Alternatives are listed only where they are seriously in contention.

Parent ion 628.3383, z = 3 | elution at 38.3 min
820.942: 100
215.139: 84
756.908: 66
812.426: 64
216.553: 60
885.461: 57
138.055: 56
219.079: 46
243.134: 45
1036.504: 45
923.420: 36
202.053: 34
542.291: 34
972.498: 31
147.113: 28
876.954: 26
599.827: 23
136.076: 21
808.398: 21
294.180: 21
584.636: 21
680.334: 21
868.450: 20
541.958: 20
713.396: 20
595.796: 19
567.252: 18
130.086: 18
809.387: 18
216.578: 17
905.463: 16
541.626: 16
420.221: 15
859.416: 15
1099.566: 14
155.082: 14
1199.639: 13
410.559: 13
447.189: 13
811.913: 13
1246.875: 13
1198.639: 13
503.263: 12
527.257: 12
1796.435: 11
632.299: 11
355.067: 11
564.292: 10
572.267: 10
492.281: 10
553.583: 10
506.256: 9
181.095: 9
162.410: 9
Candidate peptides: {"LEQSNIVKERGTAYFK": "99%"}
Modifications: none
Matched intensity: 42%
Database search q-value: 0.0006
Protein match: Peptidyl-prolyl cis-trans isomerase FKBP4 (Fkbp4, P30416)
Position in protein: 267-282
Protein's organism: Mus musculus
Observed mass: 1881.993 Da
What each peak is: 130.086 (y1-NH3), 136.076 (imm(Y)), 147.113 (y1), 215.139 (a2), 243.134 (b2), 294.180 (y2), 572.267 (b5), 599.827 (y10++), 713.396 (y12++), 756.908 (y13++), 812.426 (y14-NH3++), 820.942 (y14++), 876.954 (y15-NH3++), 885.461 (y15++)
Further peaks fit a co-eluting peptide: AM(ox)LDQLM(ox)GTSR [z=2] - 219.079 (b2), 420.221 (y4), 447.189 (b4), 567.252 (y5), 680.334 (y6), 808.398 (y7), 923.420 (y8), 1036.504 (y9)

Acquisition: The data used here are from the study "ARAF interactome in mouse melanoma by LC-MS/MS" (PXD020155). The sample was obtained from Mus musculus. Sample details: strain: NRAS-mutated mouse melanoma cells; material: cultured melanoma cells; medium: HAM F-12 with 10% fetal bovine serum; extract: anti-ARAF immunoprecipitation, on-bead tryptic digest. Digestion of the proteins employed trypsin. Data were collected with HCD fragmentation on Q Exactive HF-X.